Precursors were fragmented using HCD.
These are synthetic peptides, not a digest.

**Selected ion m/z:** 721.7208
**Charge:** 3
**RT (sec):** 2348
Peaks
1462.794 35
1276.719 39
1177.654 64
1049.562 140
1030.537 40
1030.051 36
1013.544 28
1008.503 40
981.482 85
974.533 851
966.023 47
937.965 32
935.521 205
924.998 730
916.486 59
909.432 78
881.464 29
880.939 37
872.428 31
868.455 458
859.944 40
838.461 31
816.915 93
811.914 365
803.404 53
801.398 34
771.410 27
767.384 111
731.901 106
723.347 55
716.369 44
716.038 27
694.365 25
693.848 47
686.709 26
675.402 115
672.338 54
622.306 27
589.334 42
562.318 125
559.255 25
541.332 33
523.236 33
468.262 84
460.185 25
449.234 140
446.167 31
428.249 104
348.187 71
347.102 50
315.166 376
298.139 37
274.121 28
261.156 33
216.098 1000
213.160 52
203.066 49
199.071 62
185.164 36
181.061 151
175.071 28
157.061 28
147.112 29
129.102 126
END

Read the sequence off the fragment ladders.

Precursor m/z 721.7208, charge 3+, neutral mass 2162.141 Da.

Reading the y ions from the C-terminus, with water plus a proton (19.018) as the start:
y1 147.112: +128.094 = K
y2 261.156: +114.044 = N
y3 348.187: +87.031 = S
y4 449.234: +101.047 = T
y5 562.318: +113.084 = L/I
y6 675.402: +113.084 = L/I
y7 838.461: +163.059 = Y
y8 935.521: +97.060 = P
y9 1049.562: +114.041 = N
y10 1177.654: +128.092 = K
y11 1276.719: +99.065 = V
y? 1462.794: +186.075 = a gap that may be W, or A + D, or E + G (this step gives no order)
Gap from the last y ion to MH+: 700.35 = a gap (residues unknown)

b series read N-terminus first; origin at a proton (1.007):
b2 216.098: +215.091 = a gap that may be N + T, or Q + S (this step gives no order)
b3 315.166: +99.068 = V
b4 428.249: +113.083 = L/I
b5 541.332: +113.083 = L/I

Between the cleavages of b 541.332 and y 1462.794, by the precursor mass: 160.03 = C(+57.02)

These singly charged ions give only part of the sequence: [215.091]VLLC[Carbamidomethyl][186.075]VKNPYLLTSNK. Each L may be isoleucine.

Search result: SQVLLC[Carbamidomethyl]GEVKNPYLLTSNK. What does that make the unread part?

Gap 215.091 -> SQ (215.091)
Gap 186.075 -> GE (186.064)
Its calculated mass is 2162.141 Da, and the precursor gives 2162.141.

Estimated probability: 99%
Fragment ions: 147.112 is y1+, 261.156 is y2+, 348.187 is y3+, 449.234 is y4+, 562.318 is y5+, 675.402 is y6+, 838.461 is y7+, 935.521 is y8+, 468.262 is y8++, 1049.562 is y9+, 1177.654 is y10+, 589.334 is y10++, 1276.719 is y11+, 1462.794 is y13+, 731.901 is y13++, 811.914 is y14++, 868.455 is y15++, 924.998 is y16++, 974.533 is y17++, 216.098 is b2+, 315.166 is b3+, 428.249 is b4+, 541.332 is b5+, 129.102 is y1-H2O+, 803.404 is y14-NH3++, 859.944 is y15-NH3++, 916.486 is y16-NH3++, 966.023 is y17-NH3++, 1030.051 is y18-NH3++, 199.071 is b2-NH3+, 298.139 is b3-NH3+, 716.038 is p-NH3+++, 185.164 is int(VL-CO), 213.160 is int(VL), 274.121 is int(LC[Carbamidomethyl]), 347.102 is int(C[Carbamidomethyl]GE), 446.167 is int(C[Carbamidomethyl]GEV), 460.185 is int(LC[Carbamidomethyl]GE), 716.369 is p-NH3+++ isotope